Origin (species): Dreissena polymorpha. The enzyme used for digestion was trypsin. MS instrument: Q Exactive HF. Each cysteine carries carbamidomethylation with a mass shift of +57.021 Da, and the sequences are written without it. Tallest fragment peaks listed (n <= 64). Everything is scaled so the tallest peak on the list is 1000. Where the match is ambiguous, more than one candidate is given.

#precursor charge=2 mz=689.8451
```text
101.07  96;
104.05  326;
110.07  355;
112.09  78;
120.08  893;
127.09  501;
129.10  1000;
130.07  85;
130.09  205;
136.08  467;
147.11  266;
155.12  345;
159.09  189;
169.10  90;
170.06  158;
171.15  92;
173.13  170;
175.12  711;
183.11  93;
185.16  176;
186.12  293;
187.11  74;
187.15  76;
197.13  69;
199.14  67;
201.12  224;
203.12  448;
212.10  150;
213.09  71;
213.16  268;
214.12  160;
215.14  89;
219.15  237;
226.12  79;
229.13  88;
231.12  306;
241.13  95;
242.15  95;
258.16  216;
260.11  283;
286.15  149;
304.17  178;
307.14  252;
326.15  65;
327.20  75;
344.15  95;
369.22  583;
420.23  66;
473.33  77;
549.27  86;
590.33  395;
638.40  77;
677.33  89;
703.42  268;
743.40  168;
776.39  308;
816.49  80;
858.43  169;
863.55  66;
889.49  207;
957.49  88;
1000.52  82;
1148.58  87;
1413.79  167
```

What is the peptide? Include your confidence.
VMMQIVQELCK (90%)

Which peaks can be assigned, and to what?
101.07 is immonium Q | 104.05 is immonium M | 129.10 is y1-H2O | 130.09 is y1-NH3 | 147.11 is y1 | 203.12 is a2 | 231.12 is b2 | 307.14 is y2 | 344.15 is b3-H2O | 420.23 is y3 | 549.27 is y4 | 677.33 is y5 | 776.39 is y6 | 889.49 is y7 | 1000.52 is y8-NH3 | 1148.58 is y9

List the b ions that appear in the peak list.
b2.